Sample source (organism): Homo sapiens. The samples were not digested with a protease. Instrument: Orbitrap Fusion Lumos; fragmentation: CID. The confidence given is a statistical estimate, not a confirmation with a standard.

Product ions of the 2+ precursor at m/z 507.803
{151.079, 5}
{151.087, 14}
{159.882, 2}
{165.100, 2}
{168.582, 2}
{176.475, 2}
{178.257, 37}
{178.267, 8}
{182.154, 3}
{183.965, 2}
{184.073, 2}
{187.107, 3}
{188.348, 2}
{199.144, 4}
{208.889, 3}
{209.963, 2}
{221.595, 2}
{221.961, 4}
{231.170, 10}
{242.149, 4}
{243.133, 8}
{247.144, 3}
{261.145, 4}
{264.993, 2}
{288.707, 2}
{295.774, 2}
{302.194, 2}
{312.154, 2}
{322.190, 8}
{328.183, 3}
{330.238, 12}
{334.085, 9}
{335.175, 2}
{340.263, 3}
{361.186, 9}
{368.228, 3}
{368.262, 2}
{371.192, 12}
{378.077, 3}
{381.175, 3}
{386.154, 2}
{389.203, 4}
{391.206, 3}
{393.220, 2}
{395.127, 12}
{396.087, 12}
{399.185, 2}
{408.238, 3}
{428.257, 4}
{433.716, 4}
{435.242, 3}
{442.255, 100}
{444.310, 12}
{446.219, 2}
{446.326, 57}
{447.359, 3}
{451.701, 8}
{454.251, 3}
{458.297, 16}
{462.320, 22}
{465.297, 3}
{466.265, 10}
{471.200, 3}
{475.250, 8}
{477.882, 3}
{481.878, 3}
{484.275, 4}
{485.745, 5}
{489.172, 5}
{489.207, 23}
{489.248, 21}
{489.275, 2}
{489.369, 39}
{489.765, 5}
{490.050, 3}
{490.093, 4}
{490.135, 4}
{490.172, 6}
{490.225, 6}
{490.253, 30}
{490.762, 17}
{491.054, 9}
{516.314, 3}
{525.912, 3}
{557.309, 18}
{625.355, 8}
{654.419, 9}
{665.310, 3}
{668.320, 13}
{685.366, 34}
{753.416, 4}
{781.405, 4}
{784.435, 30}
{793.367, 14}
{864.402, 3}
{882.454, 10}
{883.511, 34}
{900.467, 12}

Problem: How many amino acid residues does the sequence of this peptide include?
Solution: The peptide has 9 residues.

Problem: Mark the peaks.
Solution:
y(2): 231.170
b(2): 247.144
y(3): 330.238
b(3): 361.186
y(4): 458.297
b(5): 557.309
y(6): 654.419
b(6): 685.366
b(7): 784.435
b(8): 883.511

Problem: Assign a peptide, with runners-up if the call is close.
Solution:
1. FVNPVQVVL | firm, 99%

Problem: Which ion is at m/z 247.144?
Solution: m/z 247.144 is assigned as b(2), that is, the first 2 residues (FV), charge 1+.

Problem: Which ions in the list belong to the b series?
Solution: b2, b3, b5, b6, b7 and b8.

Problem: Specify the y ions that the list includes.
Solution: y2, y3, y4 and y6.